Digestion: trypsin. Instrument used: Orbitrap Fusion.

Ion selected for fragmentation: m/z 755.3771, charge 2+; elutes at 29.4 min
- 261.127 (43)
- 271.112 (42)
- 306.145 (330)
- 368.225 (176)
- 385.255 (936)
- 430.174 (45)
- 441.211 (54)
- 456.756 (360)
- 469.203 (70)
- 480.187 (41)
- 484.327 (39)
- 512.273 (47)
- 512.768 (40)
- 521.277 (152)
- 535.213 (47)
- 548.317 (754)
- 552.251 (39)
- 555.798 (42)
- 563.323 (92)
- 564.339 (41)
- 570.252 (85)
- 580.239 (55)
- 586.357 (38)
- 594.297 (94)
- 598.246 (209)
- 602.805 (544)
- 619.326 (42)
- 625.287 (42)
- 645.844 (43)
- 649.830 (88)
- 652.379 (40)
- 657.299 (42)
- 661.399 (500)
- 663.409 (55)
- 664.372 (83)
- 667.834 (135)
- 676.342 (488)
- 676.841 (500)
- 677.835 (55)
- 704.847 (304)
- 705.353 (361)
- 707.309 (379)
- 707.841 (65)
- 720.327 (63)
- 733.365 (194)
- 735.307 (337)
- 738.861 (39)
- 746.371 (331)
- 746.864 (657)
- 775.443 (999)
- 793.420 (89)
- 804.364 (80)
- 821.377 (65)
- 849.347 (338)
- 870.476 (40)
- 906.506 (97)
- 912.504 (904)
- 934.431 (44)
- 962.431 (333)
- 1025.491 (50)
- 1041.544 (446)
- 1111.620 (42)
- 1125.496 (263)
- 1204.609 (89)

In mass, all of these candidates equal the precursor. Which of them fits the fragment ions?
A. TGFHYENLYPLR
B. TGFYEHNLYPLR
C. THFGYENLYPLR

Candidate B. Count the b and y ions that match: 13 for A, 19 for B and 9 for C.

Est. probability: 99%
Marked peaks:
y(3)	385.255
y(4)	548.317
y(5)	661.399
y(6)	775.443
y(7)	912.504
y(7)²⁺	456.756
y(8)	1041.544
y(8)²⁺	521.277
y(9)	1204.609
y(9)²⁺	602.805
y(10)²⁺	676.342
y(11)²⁺	704.847
b(3)	306.145
b(4)	469.203
b(5)	598.246
b(6)	735.307
b(7)	849.347
b(8)	962.431
b(9)	1125.496
y(3)-NH3	368.225
y(8)-H2O²⁺	512.273
y(8)-NH3²⁺	512.768
y(9)-NH3²⁺	594.297
y(10)-NH3²⁺	667.834
b(5)-H2O	580.239
a(4)	441.211
a(5)	570.252
a(6)	707.309
prec-H2O²⁺	746.371
prec-NH3²⁺	746.864
int(YEH)	430.174
y(10)²⁺ isotope	676.841
y(11)²⁺ isotope	705.353